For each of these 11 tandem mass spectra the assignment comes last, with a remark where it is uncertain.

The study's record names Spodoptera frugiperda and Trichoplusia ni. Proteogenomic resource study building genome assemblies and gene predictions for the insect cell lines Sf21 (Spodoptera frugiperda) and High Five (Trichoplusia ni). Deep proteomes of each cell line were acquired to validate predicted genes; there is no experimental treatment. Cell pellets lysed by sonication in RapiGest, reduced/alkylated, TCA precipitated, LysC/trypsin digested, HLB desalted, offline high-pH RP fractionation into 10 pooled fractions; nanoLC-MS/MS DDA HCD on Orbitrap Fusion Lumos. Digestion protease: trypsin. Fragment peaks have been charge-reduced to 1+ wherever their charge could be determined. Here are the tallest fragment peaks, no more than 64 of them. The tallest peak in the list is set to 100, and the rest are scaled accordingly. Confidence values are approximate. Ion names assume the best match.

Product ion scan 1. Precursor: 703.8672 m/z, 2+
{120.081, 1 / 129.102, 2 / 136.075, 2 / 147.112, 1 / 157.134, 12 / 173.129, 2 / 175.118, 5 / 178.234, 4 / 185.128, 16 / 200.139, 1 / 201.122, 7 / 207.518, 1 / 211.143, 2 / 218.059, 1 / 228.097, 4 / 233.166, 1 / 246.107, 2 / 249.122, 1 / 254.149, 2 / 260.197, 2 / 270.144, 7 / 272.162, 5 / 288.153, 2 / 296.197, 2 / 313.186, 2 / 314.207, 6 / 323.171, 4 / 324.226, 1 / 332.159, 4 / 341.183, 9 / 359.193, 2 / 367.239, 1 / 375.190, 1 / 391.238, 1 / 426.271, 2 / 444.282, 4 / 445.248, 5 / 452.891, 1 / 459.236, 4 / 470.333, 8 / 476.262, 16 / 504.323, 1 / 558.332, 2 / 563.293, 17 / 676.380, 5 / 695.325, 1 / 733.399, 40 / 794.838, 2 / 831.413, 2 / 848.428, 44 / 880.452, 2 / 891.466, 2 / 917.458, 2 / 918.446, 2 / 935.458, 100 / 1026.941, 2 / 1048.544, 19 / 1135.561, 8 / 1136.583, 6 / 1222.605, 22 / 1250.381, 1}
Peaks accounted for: y9 935.458 | y8 848.428 | y7 733.399 | y12 1222.605 | y10 1048.544 | y5 563.293 | y4 476.262 | b2 185.128 | a2 157.134 | b4-18 341.183 | internal-SL 201.122 | internal-SSL-18 270.144 | y6 676.380 | y1 175.118 | b3 272.162 | y4-17 459.236 | internal-ASS-18 228.097 | b4 359.193 | b3-18 254.149 | internal-SSL 288.153 | internal-ASS 246.107 | internal-SL-28 173.129 | imm(F) 120.081 | internal-SSLS 375.190
Top hit: LASSLSN[+0.9840]GISPGFR
Probability: 99%
Mods: deamidation on N7; Monoisotopic mass: 1405.7201 Da; Precursor mass error: -0.2 ppm

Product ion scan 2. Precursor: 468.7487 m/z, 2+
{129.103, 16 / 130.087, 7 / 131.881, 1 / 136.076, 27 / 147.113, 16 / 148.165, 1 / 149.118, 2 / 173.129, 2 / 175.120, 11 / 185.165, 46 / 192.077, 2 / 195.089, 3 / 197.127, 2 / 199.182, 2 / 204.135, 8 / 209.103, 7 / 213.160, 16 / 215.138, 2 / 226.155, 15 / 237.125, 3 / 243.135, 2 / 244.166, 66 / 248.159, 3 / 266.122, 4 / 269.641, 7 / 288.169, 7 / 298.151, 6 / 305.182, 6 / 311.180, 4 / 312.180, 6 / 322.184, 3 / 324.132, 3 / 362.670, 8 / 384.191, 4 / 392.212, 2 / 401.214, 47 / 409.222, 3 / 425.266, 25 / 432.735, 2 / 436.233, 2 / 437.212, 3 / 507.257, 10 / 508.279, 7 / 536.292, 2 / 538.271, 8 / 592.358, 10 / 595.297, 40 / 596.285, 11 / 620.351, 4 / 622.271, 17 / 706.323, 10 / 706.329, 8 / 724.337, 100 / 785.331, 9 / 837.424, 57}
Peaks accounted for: y6 724.337 | y7 837.424 | y3 401.214 | a2 185.165 | y5 595.297 | b2 213.160 | y1 175.120 | y6-18 706.329 | y6^2+ 362.670 | y4 538.271 | y4^2+ 269.641 | y5^2+ 298.151 | y3-17 384.191 | internal-LEGH 437.212 | internal-EGH 324.132 | internal-GH 195.089 | internal-LE-28 215.138 | internal-LE 243.135
Top hit: VLEGHPER
Probability: 99%
Mods: none; Monoisotopic mass: 935.4825 Da; Precursor mass error: +0.4 ppm

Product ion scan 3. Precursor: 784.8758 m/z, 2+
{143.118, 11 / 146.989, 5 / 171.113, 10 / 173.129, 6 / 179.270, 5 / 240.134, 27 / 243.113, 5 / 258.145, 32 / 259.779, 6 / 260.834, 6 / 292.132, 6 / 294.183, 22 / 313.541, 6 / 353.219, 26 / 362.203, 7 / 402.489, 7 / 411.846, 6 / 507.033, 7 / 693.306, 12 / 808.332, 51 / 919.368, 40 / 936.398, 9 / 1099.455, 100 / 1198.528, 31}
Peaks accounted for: y9 1099.455 | y7 808.332 | y8-17 919.368 | b3 258.145 | y10 1198.528 | b3-18 240.134 | b4-18 353.219 | y6 693.306 | a2 143.118 | b2 171.113 | y8 936.398 | y3 362.203 | internal-YQ 292.132
Top hit: GLSLVYQN[+0.9840]SDESQK
Probability: 99%
Mods: deamidation on N8; Monoisotopic mass: 1567.7366 Da; Precursor mass error: +0.3 ppm

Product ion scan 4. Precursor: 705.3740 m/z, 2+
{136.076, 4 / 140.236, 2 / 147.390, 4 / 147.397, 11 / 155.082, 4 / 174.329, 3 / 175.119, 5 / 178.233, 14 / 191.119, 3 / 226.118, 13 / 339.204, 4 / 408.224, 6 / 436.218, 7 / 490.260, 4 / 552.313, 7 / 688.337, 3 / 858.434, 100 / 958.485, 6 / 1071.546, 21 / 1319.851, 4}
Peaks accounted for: y8 858.434 | y10 1071.546 | b3 226.118 | b5-17 436.218 | b6 552.313 | y1 175.119 | b4 339.204 | y4 490.260 | b2 155.082
Top hit: PGALNVPVGDVSER
Probability: 90%
Mods: none; Monoisotopic mass: 1408.7310 Da; Precursor mass error: +1.7 ppm

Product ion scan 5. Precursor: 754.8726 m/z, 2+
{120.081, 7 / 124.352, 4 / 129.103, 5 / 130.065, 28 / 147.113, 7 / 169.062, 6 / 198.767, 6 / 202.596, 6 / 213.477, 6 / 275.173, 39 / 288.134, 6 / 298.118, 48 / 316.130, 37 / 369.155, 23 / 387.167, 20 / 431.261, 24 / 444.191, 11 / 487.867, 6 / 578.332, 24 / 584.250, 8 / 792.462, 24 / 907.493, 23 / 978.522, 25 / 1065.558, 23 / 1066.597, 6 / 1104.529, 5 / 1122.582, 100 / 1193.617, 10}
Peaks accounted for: y12 1122.582 | b2-18 298.118 | y3 275.173 | b2 316.130 | y10 978.522 | y8 792.462 | y5 431.261 | y6 578.332 | b3-18 369.155 | y9 907.493 | y11 1065.558 | b3 387.167 | b4 444.191 | y13 1193.617 | b6-18 584.250 | y1 147.113 | imm(F) 120.081 | a2 288.134 | y1-18 129.103
Top hit: [+27.9949]-WTAGSADTLFGVGAK
Probability: 90%
Mods: formylation on the N-terminus; Monoisotopic mass: 1507.7307 Da; Precursor mass error: -0.0 ppm

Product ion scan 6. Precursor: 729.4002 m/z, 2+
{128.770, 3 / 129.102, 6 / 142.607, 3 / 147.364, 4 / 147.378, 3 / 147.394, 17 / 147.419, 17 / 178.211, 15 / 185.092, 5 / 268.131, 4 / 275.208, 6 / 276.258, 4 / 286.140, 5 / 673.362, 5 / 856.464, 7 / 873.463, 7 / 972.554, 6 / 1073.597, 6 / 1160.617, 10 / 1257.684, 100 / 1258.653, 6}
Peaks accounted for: y11 1257.684 | y10 1160.617 | y7 873.463 | y7-17 856.464 | y8 972.554 | y1-18 129.102 | y9 1073.597 | y2 275.208 | internal-PST 286.140 | internal-SP 185.092 | internal-PST-18 268.131
Top hit: ISPSTVQQN[+0.9840]NIKK
Probability: 45%
Lower-ranked matches: ISPSTVQQNN[+0.9840]IKK (40%); ISPSTVQQ[+0.9840]NNIKK (10%)
The fragments leave the site open.

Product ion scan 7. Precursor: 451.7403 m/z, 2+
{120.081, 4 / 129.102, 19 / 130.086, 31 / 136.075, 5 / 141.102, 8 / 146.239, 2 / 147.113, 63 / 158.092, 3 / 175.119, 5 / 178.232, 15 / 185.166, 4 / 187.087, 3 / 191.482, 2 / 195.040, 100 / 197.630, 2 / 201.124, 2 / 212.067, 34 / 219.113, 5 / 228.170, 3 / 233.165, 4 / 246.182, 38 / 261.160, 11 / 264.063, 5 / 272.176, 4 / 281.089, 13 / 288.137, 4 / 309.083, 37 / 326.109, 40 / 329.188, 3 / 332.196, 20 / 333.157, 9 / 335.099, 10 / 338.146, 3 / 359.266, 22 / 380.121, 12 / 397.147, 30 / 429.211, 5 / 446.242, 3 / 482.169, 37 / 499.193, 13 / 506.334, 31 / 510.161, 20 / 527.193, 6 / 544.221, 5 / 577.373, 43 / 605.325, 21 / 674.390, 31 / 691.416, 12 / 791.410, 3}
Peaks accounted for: b2-17 195.040 | y1 147.113 | y5 577.373 | b3 326.109 | y2 246.182 | b3-17 309.083 | b2 212.067 | y4 506.334 | y6-17 674.390 | y1-17 130.086 | b4 397.147 | y3 359.266 | internal-AFL 332.196 | y1-18 129.102 | b4-17 380.121 | y6 691.416 | internal-FL 261.160 | internal-NAF 333.157 | b5-17 527.193 | internal-AF 219.113 | b5 544.221 | imm(F) 120.081 | internal-FL-28 233.165 | internal-NAFL 446.242 | y2-18 228.170
Top hit: N[-17.0265]NNAFLVK
Probability: 35%
Lower-ranked matches: NN[-17.0265]NAFLVK (35%)
The fragments leave the site open.

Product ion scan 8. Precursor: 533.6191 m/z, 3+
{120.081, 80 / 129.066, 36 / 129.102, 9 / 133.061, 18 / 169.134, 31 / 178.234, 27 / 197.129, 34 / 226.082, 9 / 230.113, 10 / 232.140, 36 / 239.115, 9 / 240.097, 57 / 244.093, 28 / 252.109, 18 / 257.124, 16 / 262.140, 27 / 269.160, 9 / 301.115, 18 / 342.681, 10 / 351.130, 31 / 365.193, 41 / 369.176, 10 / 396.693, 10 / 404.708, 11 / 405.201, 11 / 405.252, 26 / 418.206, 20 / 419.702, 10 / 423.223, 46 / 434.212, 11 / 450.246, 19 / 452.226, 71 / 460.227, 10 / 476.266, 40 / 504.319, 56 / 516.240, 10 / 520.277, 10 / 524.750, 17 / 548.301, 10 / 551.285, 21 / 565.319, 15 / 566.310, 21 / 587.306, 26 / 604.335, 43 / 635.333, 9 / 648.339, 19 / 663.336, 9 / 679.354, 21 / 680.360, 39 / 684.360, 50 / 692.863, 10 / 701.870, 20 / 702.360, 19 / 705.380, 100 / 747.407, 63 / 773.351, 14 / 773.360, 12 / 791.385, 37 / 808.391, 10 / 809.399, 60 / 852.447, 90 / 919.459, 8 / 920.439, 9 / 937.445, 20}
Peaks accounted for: y6 705.380 | y7 852.447 | imm(F) 120.081 | b7 747.407 | b5 504.319 | internal-PPIN[+0.9840] 423.223 | y5 604.335 | y4 476.266 | b2 197.129 | a2 169.134 | y2 262.140 | y5-17 587.306 | internal-PPPI 405.252 | internal-PPIN[+0.9840]Q 551.285 | y12^2+ 701.870 | internal-PPPIN[+0.9840]Q 648.339 | internal-PPPIN[+0.9840] 520.277 | y12-18^2+ 692.863 | y1-18 129.102
Top hit: VPPPIN[+0.9840]QFTQTLDK
Probability: 75%
Lower-ranked matches: VPPPINQ[+0.9840]FTQTLDK (20%)
The fragments leave the site open.

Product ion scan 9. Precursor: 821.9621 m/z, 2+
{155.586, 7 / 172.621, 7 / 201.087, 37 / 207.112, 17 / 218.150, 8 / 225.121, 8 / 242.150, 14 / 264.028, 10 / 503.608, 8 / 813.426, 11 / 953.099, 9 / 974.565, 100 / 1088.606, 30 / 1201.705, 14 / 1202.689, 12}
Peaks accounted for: y9 974.565 | b2 201.087 | y10 1088.606 | y11 1201.705 | internal-IQ 242.150 | y2 218.150
Top hit: EAIQLNPQSALLFAK
Probability: 90%
Mods: none; Monoisotopic mass: 1641.9090 Da; Precursor mass error: +0.4 ppm

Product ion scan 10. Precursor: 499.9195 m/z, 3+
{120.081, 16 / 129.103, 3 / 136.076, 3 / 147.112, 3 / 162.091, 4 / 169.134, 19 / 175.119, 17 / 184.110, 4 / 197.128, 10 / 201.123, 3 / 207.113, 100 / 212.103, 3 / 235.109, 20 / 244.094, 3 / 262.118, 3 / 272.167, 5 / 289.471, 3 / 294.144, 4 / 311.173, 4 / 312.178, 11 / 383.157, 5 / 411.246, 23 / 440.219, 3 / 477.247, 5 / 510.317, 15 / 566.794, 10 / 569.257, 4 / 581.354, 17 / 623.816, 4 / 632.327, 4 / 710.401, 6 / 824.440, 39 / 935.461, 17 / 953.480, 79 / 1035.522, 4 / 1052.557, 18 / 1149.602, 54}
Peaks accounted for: a2 207.113 | y8 953.480 | y10 1149.602 | y7 824.440 | y3 411.246 | b2 235.109 | internal-PV-28 169.134 | y9 1052.557 | y5 581.354 | y8-18 935.461 | y1 175.119 | imm(F) 120.081 | y4 510.317 | y2 312.178 | y10-17^2+ 566.794 | internal-PV 197.128 | y6 710.401 | y8^2+ 477.247 | internal-NPV 311.173 | y11-17^2+ 623.816 | internal-PVENE 569.257 | y11^2+ 632.327 | internal-NP-28 184.110 | y9-17 1035.522 | internal-NP 212.103 | internal-NPVE 440.219 | internal-FN 262.118 | internal-EN 244.094
Top hit: SFNPVENEAVVHR
Probability: 99%
Mods: none; Monoisotopic mass: 1496.7372 Da; Precursor mass error: -0.3 ppm

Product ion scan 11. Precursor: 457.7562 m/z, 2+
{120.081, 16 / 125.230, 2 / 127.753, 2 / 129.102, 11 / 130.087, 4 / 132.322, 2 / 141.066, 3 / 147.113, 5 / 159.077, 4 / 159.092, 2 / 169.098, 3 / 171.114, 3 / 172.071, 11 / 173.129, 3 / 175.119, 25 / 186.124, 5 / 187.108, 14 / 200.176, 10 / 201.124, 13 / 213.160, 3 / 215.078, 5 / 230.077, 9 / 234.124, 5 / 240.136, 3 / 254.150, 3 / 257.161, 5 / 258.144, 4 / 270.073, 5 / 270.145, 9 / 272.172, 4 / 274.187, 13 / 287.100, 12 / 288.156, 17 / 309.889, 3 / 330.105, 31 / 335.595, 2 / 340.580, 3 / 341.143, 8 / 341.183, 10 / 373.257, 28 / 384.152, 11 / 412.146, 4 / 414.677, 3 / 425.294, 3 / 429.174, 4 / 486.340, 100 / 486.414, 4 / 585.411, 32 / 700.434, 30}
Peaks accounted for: y4 486.340 | y5 585.411 | b3 330.105 | y6 700.434 | y3 373.257 | y1 175.119 | y2 274.187 | internal-ND 230.077 | b2 215.078 | y2-17 257.161 | b4 429.174 | b4-17 412.146 | internal-VL 213.160
Top hit: [+43.0058]-GNDVLVVR
Probability: 90%
Mods: carbamylation on the N-terminus; Monoisotopic mass: 913.4981 Da; Precursor mass error: -0.3 ppm